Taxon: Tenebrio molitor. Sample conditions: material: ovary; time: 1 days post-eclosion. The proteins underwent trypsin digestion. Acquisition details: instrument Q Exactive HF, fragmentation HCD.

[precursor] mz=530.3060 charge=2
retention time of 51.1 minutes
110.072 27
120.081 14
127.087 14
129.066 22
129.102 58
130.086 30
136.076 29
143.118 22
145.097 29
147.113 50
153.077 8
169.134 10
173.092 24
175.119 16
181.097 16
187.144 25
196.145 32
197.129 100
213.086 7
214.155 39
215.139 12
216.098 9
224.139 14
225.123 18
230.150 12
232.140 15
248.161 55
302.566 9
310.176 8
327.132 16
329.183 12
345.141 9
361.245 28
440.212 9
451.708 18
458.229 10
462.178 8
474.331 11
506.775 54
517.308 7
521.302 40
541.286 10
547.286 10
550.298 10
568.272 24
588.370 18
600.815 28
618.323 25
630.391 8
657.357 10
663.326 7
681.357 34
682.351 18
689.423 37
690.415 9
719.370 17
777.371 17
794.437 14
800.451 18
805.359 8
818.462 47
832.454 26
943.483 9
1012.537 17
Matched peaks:
  129.10 y1-H2O
  130.09 y1-NH3
  147.11 y1
  214.16 a2
  224.14 b2-H2O
  225.12 b2-NH3
  230.15 y2-H2O
  248.16 y2
  327.13 ETN-H2O internal
  329.18 TNL internal
  345.14 ETN internal
  361.25 y3
  474.33 y4
  521.30 prec-H2O 2+
  568.27 b5-H2O
  588.37 y5
  681.36 b6-H2O
  689.42 y6
  794.44 b7-H2O
  800.45 y7-H2O
  818.46 y7
Proposed peptide: QIETNLLTK
Conf.: very strong
Mods: none | Matched intensity: 43% | Backbone bonds with an ion: 7 of 8 | Precursor neutral mass: 1058.597 Da | Residues the ladder does not order: Q1-I2